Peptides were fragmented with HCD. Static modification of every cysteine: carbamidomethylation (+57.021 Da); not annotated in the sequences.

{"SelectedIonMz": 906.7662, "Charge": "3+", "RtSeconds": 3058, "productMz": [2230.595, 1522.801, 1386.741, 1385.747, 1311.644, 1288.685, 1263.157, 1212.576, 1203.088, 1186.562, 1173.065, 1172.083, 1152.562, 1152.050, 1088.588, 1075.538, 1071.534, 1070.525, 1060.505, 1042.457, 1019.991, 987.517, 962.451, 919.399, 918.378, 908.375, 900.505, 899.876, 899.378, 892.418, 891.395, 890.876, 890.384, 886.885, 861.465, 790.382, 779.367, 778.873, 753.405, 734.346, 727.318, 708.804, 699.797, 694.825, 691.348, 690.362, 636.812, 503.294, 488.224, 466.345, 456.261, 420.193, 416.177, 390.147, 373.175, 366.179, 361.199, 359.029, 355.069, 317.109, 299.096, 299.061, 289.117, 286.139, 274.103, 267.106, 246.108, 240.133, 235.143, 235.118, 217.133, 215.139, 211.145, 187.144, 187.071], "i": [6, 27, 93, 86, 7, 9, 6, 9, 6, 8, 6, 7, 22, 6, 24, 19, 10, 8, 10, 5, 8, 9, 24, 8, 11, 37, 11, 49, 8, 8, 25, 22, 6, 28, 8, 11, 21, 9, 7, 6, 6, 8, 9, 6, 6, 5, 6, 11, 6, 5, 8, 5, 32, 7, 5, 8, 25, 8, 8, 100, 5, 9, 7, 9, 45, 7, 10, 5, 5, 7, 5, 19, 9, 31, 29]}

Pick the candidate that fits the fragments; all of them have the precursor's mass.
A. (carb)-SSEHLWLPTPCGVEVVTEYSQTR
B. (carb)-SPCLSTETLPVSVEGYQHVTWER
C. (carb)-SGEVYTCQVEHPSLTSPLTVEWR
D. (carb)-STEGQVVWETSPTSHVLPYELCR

C, (carb)-SGEVYTCQVEHPSLTSPLTVEWR. b and y ions matched in the spectrum: 0 for A, 2 for B, 13 for C and 0 for D.

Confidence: 99%
Matched peaks:
ion	m/z
b3	317.109
y12 isotope	1386.741
y12	1385.747
b4	416.177
y13	1522.801
y2	361.199
y9	1088.588
y7	900.505
y9-17	1071.534
y11	1288.685
y8	987.517
int(GEV)	286.139
int(VEH)	366.179
y18^2	1070.525
y17^2	1019.991
a3	289.117
int(TCQ)	390.147
y13-17^2	753.405
y19^2	1152.050
y5	690.362
b3-18	299.096